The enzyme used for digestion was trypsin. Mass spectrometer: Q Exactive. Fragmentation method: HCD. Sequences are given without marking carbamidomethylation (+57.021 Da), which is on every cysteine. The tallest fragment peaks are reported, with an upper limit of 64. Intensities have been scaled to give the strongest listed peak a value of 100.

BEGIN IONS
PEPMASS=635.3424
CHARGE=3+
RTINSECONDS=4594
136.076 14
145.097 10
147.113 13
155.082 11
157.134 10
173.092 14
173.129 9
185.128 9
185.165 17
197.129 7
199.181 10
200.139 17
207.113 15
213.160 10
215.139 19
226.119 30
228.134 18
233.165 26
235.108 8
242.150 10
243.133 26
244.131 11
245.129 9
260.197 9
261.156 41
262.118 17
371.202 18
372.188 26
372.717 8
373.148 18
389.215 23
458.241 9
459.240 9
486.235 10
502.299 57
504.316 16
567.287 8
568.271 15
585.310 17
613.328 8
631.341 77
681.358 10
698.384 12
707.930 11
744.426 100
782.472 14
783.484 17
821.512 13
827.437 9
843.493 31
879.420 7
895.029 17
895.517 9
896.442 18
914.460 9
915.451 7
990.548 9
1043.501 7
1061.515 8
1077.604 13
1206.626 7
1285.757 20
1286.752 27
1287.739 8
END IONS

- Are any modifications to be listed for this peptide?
  No, nothing to report.

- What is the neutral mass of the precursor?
  1903.005 Da, calculated as (m/z − 1.00728) × 3.

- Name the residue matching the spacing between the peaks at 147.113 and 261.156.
  The observed gap, 114.043, agrees with the residue mass of asparagine (N), 114.043.

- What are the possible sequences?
  ATALNNLESFVIEIQNK (confidence 0.99)

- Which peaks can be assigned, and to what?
  145.097: a2 | 147.113: y1 | 155.082: b2-H2O | 157.134: AL-CO internal | 173.092: b2 | 185.128: AL internal | 185.165: VI-CO internal | 200.139: LN-CO internal | 207.113: SF-CO internal | 213.160: VI internal | 215.139: LE-CO internal | 226.119: b3-H2O | 228.134: LN internal | 235.108: SF internal | 242.150: IQ internal | 243.133: LE internal | 244.131: b3 | 261.156: y2 | 371.202: y3-H2O | 372.188: y3-NH3 | 372.717: y6^2 | 389.215: y3 | 502.299: y4 | 567.287: b6-H2O | 568.271: b6-NH3 | 613.328: y5-H2O | 631.341: y5 | 681.358: b7-NH3 | 698.384: b7 | 744.426: y6 | 843.493: y7 | 896.442: b9-H2O | 914.460: b9 | 1077.604: y9 | 1206.626: y10

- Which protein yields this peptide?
  Hypoxia up-regulated protein 1 (PSYICH_LOCUS4985, A0A9P0CK86), residues 683 to 699.